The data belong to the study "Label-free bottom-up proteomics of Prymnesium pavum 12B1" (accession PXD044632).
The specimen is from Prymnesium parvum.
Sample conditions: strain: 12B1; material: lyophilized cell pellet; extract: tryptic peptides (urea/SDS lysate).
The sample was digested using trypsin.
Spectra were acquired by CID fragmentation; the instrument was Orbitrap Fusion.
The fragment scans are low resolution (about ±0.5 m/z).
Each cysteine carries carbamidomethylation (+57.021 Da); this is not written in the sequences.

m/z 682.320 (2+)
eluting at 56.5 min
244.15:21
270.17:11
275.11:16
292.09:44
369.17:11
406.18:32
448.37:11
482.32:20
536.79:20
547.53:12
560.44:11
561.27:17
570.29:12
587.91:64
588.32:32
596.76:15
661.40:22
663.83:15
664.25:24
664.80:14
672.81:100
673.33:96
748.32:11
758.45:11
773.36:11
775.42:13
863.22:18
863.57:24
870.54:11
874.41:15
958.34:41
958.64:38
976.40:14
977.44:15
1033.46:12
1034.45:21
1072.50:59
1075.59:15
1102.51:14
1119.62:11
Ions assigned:
m/z 448.37: y3+ +LCR
m/z 547.53: y4+ +V
m/z 661.40: y5+ +N
m/z 958.34: y8+ +PEA
m/z 1072.50: y9+ +N
m/z 536.79: y9++
m/z 292.09: b2+ +YQ
m/z 406.18: b3+ +N
m/z 275.11: b2-NH3+
m/z 673.33: precursor-H2O++
Interpretation: YQNPEANVLCR [99%]
Modified residues: only the fixed ones
Calculated monoisotopic mass: 1362.6350 Da
Explained intensity: 36%
Backbone bonds with an ion: 5 of 10
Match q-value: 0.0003
Source protein: Ribosomal protein/NADH dehydrogenase domain-containing protein (AB1Y20_003780, A0AB34J5N8)
Taxon: Prymnesium parvum
Stretches of unproven order: Y1-Q2, P4-A6, L9-R11